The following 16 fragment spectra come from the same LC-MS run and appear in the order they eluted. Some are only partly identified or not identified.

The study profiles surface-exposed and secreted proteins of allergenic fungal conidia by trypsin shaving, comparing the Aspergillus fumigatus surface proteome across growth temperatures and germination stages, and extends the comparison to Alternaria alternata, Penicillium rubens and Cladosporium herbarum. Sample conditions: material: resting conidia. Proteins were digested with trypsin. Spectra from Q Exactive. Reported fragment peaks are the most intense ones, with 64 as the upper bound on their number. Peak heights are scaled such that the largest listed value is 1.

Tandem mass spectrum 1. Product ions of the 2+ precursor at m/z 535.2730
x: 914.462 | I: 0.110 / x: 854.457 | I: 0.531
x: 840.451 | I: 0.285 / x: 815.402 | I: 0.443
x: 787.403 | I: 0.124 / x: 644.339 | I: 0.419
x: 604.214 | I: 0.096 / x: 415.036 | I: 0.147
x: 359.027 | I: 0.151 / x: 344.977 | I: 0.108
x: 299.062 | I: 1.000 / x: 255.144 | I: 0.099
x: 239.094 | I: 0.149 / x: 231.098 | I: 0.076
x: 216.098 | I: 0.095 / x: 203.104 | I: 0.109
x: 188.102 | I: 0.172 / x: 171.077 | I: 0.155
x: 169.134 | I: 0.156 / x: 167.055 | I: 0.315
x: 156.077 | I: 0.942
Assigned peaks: 156.077 = y1; 255.144 = y2; 854.457 = y8; 216.098 = b2; 815.402 = b8; 914.462 = b9; 188.102 = a2; 787.403 = a8
Interpretation: NTGTGRVEVH
ID confidence: medium
Lower-ranked matches: none
Measured neutral mass: 1068.531 Da

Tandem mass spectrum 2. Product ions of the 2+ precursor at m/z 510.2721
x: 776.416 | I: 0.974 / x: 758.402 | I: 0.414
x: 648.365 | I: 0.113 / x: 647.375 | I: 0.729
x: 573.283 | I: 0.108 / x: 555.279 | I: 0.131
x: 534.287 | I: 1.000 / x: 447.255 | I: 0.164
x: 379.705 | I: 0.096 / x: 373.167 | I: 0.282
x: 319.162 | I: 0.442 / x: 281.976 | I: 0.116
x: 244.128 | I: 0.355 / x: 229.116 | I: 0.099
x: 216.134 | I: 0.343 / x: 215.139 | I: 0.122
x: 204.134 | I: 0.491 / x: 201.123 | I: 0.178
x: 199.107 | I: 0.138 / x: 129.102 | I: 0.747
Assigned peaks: 204.134 = y2; 319.162 = y3; 447.255 = y4; 534.287 = y5; 647.375 = y6; 776.416 = y7; 244.128 = b3; 373.167 = b4; 573.283 = b6; 129.102 = y1-18; 758.402 = y7-18; 379.705 = y7-18^2; 555.279 = b6-18; 216.134 = a3; 201.123 = int. IS; 229.116 = int. VE
Interpretation: SGVEISKDGK
ID confidence: high
Lower-ranked matches: none
Calculated monoisotopic mass: 1018.5295 Da
Explained intensity: 93%
From protein: FAD-dependent oxygenase, putative (AFUA_3G00840, Q4WFW0)
Measured neutral mass: 1018.530 Da

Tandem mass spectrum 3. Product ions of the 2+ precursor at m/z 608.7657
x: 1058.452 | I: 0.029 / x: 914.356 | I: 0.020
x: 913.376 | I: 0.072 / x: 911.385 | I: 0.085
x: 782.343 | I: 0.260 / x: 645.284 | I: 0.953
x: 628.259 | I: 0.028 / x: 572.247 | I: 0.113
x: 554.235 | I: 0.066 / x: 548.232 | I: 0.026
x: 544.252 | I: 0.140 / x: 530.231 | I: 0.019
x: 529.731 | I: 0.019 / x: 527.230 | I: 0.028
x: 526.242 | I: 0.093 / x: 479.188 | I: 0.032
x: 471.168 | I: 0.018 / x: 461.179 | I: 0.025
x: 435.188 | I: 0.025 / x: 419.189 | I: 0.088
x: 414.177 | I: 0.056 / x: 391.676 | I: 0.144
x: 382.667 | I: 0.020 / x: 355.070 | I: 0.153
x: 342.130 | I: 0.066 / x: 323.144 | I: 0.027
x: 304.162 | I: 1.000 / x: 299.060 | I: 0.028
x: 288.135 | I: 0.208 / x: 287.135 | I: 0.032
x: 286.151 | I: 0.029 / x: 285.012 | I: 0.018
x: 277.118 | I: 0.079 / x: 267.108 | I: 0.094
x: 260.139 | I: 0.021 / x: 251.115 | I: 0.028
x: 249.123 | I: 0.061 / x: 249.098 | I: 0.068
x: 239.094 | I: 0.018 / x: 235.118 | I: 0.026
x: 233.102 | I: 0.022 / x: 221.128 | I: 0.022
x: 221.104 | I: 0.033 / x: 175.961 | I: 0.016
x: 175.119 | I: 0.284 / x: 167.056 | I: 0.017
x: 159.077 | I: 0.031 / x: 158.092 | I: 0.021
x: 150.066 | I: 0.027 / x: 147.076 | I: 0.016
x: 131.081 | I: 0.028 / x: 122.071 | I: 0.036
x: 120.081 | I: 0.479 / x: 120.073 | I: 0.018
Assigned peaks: 175.119 = y1; 304.162 = y2; 419.189 = y3; 548.232 = y4; 645.284 = y5; 323.144 = y5^2; 782.343 = y6; 391.676 = y6^2; 911.385 = y7; 1058.452 = y8; 529.731 = y8^2; 159.077 = b2; 435.188 = b4; 572.247 = b5; 913.376 = b8; 158.092 = y1-17; 286.151 = y2-18; 287.135 = y2-17; 628.259 = y5-17; 382.667 = y6-18^2; 288.135 = b3-18; 554.235 = b5-18; 131.081 = a2; 544.252 = a5; 221.128 = int. TF-28; 235.118 = int. HP; 249.098 = int. EH-18; 249.123 = int. TF; 267.108 = int. EH; 277.118 = int. FE; 342.130 = int. PED; 414.177 = int. FEH; 479.188 = int. HPED; 120.081 = F immonium; 530.231 = y8^2 13C
Interpretation: GTFEHPEDER
ID confidence: high
Lower-ranked matches: none
Calculated monoisotopic mass: 1215.5156 Da
Explained intensity: 88%
From protein: adenosine deaminase (AFUA_3G15090, Q4WZ26)
Measured neutral mass: 1215.517 Da

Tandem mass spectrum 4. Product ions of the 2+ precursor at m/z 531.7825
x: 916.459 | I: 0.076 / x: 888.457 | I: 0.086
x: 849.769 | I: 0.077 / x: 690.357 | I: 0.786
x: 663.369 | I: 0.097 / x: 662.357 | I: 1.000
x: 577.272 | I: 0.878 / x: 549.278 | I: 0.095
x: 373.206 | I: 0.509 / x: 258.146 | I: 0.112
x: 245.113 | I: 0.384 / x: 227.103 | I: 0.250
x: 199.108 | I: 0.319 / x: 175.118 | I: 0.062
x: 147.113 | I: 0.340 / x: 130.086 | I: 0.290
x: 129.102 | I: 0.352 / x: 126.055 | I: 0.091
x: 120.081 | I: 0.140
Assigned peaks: 147.113 = y1; 373.206 = y3; 577.272 = b5; 690.357 = b6; 916.459 = b8; 129.102 = y1-18; 130.086 = y1-17; 258.146 = y2-18; 888.457 = y8-18; 549.278 = a5; 199.108 = int. PE-28; 227.103 = int. PE
Interpretation: RDAYAIPEK
ID confidence: medium
Lower-ranked matches: none
Measured neutral mass: 1061.550 Da

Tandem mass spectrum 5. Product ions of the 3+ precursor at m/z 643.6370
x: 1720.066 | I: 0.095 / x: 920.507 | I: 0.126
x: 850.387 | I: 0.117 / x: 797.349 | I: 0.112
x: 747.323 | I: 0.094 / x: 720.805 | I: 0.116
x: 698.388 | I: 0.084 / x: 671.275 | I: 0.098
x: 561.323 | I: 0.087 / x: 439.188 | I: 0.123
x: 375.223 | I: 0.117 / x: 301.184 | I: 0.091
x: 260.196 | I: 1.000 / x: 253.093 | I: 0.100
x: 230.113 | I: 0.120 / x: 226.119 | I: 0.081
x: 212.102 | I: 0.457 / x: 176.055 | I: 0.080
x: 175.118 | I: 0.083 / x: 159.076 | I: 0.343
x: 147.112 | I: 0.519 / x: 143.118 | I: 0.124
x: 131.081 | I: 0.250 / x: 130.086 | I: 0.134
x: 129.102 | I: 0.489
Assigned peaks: 147.112 = y1; 260.196 = y2; 375.223 = y3; 561.323 = y5; 698.388 = y6; 159.076 = b2; 230.113 = b3; 129.102 = y1-18; 130.086 = y1-17; 212.102 = b3-18; 131.081 = a2; 253.093 = int. DH
Interpretation: ASAVEDHYKDDHSVDIK
ID confidence: fairly high
Lower-ranked matches: none
Calculated monoisotopic mass: 1927.8912 Da
Explained intensity: 73%
From protein: GPI anchored protein, putative (AFUA_4G09600, Q4WPK6)
Measured neutral mass: 1927.889 Da

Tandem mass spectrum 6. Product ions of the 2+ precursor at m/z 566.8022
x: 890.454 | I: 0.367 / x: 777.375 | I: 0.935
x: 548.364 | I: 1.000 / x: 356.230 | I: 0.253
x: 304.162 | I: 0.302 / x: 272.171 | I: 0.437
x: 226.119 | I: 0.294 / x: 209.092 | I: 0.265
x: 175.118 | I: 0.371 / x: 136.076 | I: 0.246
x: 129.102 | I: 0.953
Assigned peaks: 175.118 = y1; 304.162 = y2; 777.375 = y7; 890.454 = y8; 356.230 = b3; 226.119 = b2-17
Interpretation: NKLSSALDER
ID confidence: fairly high
Lower-ranked matches: none
Calculated monoisotopic mass: 1131.5884 Da
Explained intensity: 46%
From protein: Glutaminase GtaA (AFUA_3G07030, Q4WWT9)
Measured neutral mass: 1131.590 Da

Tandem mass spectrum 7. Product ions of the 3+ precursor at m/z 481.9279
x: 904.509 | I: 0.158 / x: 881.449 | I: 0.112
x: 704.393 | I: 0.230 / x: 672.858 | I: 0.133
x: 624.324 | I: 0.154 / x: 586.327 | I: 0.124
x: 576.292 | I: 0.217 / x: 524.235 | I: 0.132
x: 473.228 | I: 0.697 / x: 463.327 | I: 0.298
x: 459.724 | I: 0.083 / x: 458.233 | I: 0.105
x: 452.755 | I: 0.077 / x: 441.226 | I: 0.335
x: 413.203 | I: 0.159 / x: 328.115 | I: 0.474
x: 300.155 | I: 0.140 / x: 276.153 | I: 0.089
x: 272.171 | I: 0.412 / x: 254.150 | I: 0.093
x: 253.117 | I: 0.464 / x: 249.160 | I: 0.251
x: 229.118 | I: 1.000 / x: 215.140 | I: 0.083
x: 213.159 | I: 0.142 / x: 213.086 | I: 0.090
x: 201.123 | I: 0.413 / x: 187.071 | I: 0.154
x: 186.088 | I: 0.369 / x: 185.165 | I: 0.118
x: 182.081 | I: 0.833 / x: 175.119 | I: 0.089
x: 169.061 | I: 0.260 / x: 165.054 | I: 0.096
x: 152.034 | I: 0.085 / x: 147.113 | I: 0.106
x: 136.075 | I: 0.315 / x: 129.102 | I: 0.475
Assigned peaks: 147.113 = y1; 276.153 = y2; 576.292 = y5; 704.393 = y6; 904.509 = y8; 452.755 = y8^2; 624.324 = y11^2; 672.858 = y12^2; 129.102 = y1-18
Interpretation: VPDDITVKQATEK
ID confidence: fairly high
Lower-ranked matches: none
Calculated monoisotopic mass: 1442.7617 Da
Explained intensity: 17%
From protein: Class I hydrophobin 1 (rodA, P41746)
Measured neutral mass: 1442.762 Da

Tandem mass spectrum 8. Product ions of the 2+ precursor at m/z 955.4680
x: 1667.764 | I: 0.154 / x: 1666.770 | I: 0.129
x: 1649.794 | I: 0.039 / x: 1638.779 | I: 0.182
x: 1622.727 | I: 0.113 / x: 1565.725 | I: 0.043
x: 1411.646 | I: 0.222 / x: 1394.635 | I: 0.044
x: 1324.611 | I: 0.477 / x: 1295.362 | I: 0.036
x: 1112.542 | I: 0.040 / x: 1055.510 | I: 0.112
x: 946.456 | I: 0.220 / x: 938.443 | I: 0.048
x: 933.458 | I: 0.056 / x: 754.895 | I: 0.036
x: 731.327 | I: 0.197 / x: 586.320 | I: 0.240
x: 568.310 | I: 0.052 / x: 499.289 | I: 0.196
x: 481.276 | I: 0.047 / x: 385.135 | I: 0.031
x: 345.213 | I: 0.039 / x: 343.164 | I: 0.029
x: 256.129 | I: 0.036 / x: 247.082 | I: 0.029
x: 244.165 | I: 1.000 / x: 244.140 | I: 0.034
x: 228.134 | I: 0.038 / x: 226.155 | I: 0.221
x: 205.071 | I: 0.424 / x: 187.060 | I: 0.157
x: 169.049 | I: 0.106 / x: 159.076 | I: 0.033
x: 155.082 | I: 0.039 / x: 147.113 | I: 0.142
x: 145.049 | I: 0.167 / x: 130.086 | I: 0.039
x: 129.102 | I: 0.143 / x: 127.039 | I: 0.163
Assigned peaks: 147.113 = y1; 244.165 = y2; 345.213 = y3; 499.289 = y5; 586.320 = y6; 731.327 = b7; 1055.510 = b10; 1112.542 = b11; 1324.611 = b13; 1411.646 = b14; 1565.725 = b16; 1666.770 = b17; 129.102 = y1-18; 130.086 = y1-17; 226.155 = y2-18; 481.276 = y5-18; 568.310 = y6-18; 385.135 = b4-18; 1394.635 = b14-17; 159.076 = a2; 1638.779 = a17; 946.456 = precursor-18^2; 155.082 = int. GP; 228.134 = int. IN; 256.129 = int. PGT; 343.164 = int. SPGT; 1667.764 = b17 13C
Interpretation: DASETARPINGPDSPGTPK
ID confidence: fairly high
Lower-ranked matches: none
Calculated monoisotopic mass: 1908.9177 Da
Explained intensity: 75%
From protein: Dipeptidyl-peptidase 5 (AFUA_2G09030, P0C959)
Measured neutral mass: 1908.921 Da

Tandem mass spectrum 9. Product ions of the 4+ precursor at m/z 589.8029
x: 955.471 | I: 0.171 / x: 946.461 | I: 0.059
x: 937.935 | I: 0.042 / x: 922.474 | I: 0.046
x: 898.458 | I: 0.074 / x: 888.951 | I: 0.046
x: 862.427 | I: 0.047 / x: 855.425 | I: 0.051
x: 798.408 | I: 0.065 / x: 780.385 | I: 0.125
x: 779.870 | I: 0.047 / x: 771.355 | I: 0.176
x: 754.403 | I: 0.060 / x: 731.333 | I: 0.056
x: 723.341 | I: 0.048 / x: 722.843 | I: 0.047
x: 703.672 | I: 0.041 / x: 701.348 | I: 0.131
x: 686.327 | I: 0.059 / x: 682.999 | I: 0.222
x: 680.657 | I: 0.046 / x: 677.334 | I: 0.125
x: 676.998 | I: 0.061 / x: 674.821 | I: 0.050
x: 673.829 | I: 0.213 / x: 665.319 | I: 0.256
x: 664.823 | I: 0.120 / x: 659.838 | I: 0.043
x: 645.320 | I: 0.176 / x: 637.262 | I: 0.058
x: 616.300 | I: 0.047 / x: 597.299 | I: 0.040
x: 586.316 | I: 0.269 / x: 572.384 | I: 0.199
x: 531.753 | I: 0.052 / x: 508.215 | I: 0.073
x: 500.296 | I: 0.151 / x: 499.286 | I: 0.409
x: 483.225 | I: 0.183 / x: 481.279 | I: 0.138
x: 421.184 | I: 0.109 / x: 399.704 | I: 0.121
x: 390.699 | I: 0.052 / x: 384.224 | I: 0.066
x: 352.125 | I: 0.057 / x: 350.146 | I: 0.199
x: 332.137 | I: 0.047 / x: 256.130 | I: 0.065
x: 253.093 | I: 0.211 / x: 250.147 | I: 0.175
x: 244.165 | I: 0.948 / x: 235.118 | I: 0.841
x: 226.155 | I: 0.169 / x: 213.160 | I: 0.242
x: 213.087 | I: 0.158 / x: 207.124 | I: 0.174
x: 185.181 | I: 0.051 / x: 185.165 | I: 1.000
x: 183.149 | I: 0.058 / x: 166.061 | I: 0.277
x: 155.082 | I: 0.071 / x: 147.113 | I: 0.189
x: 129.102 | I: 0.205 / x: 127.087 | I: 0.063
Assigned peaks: 147.113 = y1; 244.165 = y2; 499.286 = y5; 250.147 = y5^2; 586.316 = y6; 701.348 = y7; 798.408 = y8; 399.704 = y8^2; 855.425 = y9; 754.403 = y15^2; 862.427 = y17^2; 955.471 = y19^2; 682.999 = y20^3; 213.160 = b2; 129.102 = y1-18; 226.155 = y2-18; 384.224 = y4-18; 481.279 = y5-18; 780.385 = y8-18; 390.699 = y8-18^2; 659.838 = y13-17^2; 888.951 = y18-18^2; 946.461 = y19-18^2; 185.165 = a2; 127.087 = int. GP-28; 155.082 = int. GP; 207.124 = int. PH-28; 213.087 = int. PD; 235.118 = int. PH; 253.093 = int. HD; 256.130 = int. PGT; 350.146 = int. PHD; 421.184 = int. PHDA; 508.215 = int. PHDAS; 637.262 = int. PHDASE
Interpretation: LVPHDASETARPINGPDSPGTPK
ID confidence: high
Lower-ranked matches: none
Calculated monoisotopic mass: 2355.1819 Da
Explained intensity: 71%
From protein: Dipeptidyl-peptidase 5 (AFUA_2G09030, P0C959)
Measured neutral mass: 2355.182 Da

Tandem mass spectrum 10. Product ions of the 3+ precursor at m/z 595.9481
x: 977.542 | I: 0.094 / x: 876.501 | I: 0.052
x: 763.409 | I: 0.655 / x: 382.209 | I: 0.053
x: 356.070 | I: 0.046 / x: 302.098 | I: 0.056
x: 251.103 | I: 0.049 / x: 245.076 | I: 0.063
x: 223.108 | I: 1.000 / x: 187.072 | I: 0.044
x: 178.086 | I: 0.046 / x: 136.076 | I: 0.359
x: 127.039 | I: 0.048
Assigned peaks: 763.409 = y6; 382.209 = y6^2; 876.501 = y7; 977.542 = y8; 251.103 = b2; 223.108 = a2; 187.072 = int. GE; 245.076 = int. ED; 302.098 = int. GED; 136.076 = Y immonium
Interpretation: SYGEDEQTIPEKYAR
ID confidence: fairly high
Lower-ranked matches: none
Calculated monoisotopic mass: 1784.8217 Da
Explained intensity: 95%
From protein: Tripeptidyl-peptidase sed2 (sed2, Q70J59)
Measured neutral mass: 1784.822 Da

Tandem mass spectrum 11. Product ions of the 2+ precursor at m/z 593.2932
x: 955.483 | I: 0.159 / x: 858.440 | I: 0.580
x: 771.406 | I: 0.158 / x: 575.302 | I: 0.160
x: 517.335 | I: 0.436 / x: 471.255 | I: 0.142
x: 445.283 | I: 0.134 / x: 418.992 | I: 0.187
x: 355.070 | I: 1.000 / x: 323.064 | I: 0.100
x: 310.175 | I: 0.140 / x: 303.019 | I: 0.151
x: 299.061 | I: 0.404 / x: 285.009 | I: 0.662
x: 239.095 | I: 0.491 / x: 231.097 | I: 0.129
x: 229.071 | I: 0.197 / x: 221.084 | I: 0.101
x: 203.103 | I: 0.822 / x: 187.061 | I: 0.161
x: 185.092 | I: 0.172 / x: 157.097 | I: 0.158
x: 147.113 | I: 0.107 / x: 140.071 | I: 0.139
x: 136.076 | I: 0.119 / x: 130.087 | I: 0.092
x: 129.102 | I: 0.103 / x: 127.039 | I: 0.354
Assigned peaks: 147.113 = y1; 310.175 = y2; 771.406 = y7; 858.440 = y8; 955.483 = y9; 231.097 = b2; 129.102 = y1-18; 130.087 = y1-17; 203.103 = a2; 136.076 = Y immonium
Interpretation: TEPSGSGIFYK
ID confidence: high
Lower-ranked matches: none
Calculated monoisotopic mass: 1184.5714 Da
Explained intensity: 32%
From protein: Allergen Asp f 4 (AFUA_2G03830, O60024)
Measured neutral mass: 1184.572 Da

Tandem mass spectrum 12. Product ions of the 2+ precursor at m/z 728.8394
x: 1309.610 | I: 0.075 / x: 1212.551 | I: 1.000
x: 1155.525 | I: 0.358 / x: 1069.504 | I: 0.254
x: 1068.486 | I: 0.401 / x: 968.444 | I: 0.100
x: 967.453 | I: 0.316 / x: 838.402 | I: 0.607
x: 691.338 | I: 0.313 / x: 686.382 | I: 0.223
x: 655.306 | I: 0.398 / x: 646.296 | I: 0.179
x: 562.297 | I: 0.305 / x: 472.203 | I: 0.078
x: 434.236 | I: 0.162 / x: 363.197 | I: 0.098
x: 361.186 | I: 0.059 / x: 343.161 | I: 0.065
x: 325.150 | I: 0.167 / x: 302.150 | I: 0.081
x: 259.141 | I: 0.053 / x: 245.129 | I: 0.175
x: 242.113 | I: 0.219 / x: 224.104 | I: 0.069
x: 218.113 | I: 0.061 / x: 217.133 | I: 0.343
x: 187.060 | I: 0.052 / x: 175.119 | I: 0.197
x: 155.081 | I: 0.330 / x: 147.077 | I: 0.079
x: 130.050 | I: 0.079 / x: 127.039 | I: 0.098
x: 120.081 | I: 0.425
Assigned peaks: 175.119 = y1; 363.197 = y3; 434.236 = y4; 562.297 = y5; 691.338 = y6; 838.402 = y7; 967.453 = y8; 1068.486 = y9; 1155.525 = y10; 1212.551 = y11; 1309.610 = y12; 655.306 = y12^2; 245.129 = b2; 302.150 = b3; 259.141 = y2-17; 646.296 = y12-18^2; 217.133 = a2; 155.081 = int. PG; 224.104 = int. PGS-18; 242.113 = int. PGS; 343.161 = int. PGST; 472.203 = int. PGSTE; 120.081 = F immonium
Interpretation: FPGSTEFEQASTR
ID confidence: high
Lower-ranked matches: none
Calculated monoisotopic mass: 1455.6630 Da
Explained intensity: 84%
From protein: FAD-dependent oxygenase, putative (AFUA_3G00840, Q4WFW0)
Measured neutral mass: 1455.664 Da

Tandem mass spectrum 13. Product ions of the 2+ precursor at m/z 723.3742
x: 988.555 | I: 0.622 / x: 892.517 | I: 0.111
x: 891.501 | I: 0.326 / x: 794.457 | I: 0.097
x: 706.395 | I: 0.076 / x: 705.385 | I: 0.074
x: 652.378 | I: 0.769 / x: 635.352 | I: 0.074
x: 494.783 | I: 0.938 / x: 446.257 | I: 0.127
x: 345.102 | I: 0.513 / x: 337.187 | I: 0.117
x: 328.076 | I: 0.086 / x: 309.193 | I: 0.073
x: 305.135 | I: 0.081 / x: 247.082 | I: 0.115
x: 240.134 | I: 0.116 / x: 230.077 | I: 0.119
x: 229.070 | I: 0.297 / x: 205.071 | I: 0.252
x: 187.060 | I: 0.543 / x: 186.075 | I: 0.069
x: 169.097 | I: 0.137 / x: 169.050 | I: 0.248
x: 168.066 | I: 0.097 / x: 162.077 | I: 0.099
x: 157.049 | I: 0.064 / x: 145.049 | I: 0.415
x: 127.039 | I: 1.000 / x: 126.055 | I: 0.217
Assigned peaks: 652.378 = y6; 794.457 = y8; 891.501 = y9; 446.257 = y9^2; 988.555 = y10; 494.783 = y10^2; 230.077 = b2; 345.102 = b3; 635.352 = y6-17; 706.395 = y7-17; 328.076 = b3-17; 169.097 = int. PA; 240.134 = int. PAA; 337.187 = int. PPAA
Interpretation: DNDLPPAAPPVRPS
ID confidence: fairly high
Lower-ranked matches: none
Calculated monoisotopic mass: 1444.7310 Da
Explained intensity: 52%
From protein: Probable alpha/beta-glucosidase agdC (agdC, Q4WRH9)
Measured neutral mass: 1444.734 Da

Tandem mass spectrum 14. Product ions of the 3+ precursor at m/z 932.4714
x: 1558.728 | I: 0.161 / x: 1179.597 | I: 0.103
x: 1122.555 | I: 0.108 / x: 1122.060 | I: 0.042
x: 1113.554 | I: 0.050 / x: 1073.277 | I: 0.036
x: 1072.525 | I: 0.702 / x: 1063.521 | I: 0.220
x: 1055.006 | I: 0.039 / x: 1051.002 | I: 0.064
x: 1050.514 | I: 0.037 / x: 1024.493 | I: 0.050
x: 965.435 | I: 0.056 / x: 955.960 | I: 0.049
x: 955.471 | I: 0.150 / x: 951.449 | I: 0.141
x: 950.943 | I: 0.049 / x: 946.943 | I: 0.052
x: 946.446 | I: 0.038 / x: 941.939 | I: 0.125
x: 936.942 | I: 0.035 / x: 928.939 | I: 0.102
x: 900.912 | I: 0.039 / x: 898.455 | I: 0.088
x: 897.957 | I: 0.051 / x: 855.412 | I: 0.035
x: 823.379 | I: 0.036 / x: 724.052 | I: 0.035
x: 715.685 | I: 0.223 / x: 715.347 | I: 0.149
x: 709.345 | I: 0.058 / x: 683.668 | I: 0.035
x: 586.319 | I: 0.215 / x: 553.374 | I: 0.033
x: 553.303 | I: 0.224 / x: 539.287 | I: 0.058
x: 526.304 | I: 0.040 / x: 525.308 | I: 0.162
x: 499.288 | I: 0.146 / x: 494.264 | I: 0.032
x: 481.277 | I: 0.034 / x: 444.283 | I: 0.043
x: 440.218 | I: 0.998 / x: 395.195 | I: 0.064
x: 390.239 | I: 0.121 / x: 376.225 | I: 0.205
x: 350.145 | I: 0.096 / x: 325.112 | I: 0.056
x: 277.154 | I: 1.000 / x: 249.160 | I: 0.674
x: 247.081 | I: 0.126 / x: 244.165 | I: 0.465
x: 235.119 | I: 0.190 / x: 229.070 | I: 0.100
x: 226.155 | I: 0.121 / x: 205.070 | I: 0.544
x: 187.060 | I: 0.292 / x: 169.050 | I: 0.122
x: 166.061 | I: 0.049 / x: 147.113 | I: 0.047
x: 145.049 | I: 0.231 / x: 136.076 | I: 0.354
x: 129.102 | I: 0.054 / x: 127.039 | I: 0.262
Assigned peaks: 147.113 = y1; 244.165 = y2; 499.288 = y5; 586.319 = y6; 855.412 = y9; 1179.597 = y12; 897.957 = y18^2; 955.471 = y19^2; 1072.525 = y21^2; 1122.060 = y22^2; 277.154 = b2; 440.218 = b3; 553.303 = b4; 129.102 = y1-18; 226.155 = y2-18; 481.277 = y5-18; 951.449 = y10-18; 946.943 = y19-17^2; 1063.521 = y21-18^2; 1113.554 = y22-17^2; 249.160 = a2; 525.308 = a4; 235.119 = int. PH; 350.145 = int. PHD; 376.225 = int. YLV; 390.239 = int. IYL; 136.076 = Y immonium; 898.455 = y18^2 13C; 1122.555 = y22^2 13C
Interpretation: YIYLVPHDASETARPINGPDSPGTPK
ID confidence: fairly high
Lower-ranked matches: none
Calculated monoisotopic mass: 2794.3926 Da
Explained intensity: 66%
From protein: Dipeptidyl-peptidase 5 (AFUA_2G09030, P0C959)
Measured neutral mass: 2794.392 Da

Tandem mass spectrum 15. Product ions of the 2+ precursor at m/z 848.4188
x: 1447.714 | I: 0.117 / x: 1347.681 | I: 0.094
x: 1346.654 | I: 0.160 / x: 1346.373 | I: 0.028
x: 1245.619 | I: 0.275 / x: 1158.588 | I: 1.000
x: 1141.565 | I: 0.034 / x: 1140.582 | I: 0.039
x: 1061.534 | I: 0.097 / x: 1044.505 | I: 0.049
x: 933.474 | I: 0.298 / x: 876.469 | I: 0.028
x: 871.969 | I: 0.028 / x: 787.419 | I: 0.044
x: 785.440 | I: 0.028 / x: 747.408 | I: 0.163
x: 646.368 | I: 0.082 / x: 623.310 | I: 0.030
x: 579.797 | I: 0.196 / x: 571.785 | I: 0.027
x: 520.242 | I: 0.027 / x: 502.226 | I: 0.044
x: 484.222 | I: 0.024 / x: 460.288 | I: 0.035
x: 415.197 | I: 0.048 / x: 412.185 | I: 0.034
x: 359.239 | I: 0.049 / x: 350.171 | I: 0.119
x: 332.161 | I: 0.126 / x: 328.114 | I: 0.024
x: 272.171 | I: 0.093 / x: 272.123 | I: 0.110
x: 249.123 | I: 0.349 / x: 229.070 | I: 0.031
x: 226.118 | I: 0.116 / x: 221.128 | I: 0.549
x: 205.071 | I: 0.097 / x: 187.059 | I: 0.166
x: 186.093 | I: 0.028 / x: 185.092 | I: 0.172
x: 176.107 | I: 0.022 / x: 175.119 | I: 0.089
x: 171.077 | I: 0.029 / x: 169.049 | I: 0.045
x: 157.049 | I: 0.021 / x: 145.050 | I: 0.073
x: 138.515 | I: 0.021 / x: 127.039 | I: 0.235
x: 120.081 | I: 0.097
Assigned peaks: 175.119 = y1; 359.239 = y3; 460.288 = y4; 646.368 = y5; 747.408 = y6; 933.474 = y8; 1061.534 = y9; 1158.588 = y10; 579.797 = y10^2; 1245.619 = y11; 623.310 = y11^2; 1346.654 = y12; 1447.714 = y13; 249.123 = b2; 350.171 = b3; 1044.505 = y9-17; 1140.582 = y10-18; 1141.565 = y10-17; 332.161 = b3-18; 520.242 = b5-18; 221.128 = a2; 185.092 = int. SP; 226.118 = int. PQ; 412.185 = int. PQGE; 120.081 = F immonium
Interpretation: TFTTSPQGETWTAIR
ID confidence: high
Lower-ranked matches: none
Calculated monoisotopic mass: 1694.8264 Da
Explained intensity: 76%
From protein: Laccase abr2 (abr2, E9RBR0)
Measured neutral mass: 1694.823 Da

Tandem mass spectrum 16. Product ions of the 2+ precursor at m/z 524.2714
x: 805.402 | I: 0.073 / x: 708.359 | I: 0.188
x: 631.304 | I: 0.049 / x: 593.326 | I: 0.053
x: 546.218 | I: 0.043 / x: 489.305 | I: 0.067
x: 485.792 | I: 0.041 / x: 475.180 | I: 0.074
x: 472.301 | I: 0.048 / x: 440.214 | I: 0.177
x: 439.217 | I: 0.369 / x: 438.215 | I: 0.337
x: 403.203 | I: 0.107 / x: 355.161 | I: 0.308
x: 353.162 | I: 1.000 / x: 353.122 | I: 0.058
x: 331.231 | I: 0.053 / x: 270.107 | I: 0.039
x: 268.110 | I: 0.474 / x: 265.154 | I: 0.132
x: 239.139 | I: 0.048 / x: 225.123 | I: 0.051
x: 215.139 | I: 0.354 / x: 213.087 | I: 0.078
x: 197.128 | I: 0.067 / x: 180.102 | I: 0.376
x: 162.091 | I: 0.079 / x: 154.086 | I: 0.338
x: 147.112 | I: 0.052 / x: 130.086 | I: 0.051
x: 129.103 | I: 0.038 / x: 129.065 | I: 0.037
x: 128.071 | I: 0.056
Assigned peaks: 147.112 = y1; 331.231 = y3; 593.326 = y5; 708.359 = y6; 805.402 = y7; 403.203 = y7^2; 129.103 = y1-18; 130.086 = y1-17; 225.123 = b2-18; 215.139 = a2
Interpretation: ELPDFDALK
ID confidence: fairly high
Lower-ranked matches: none
Calculated monoisotopic mass: 1046.5284 Da
Explained intensity: 19%
From protein: 1,3-beta-glucanosyltransferase gel1 (gel1, P0C7S9)
Measured neutral mass: 1046.528 Da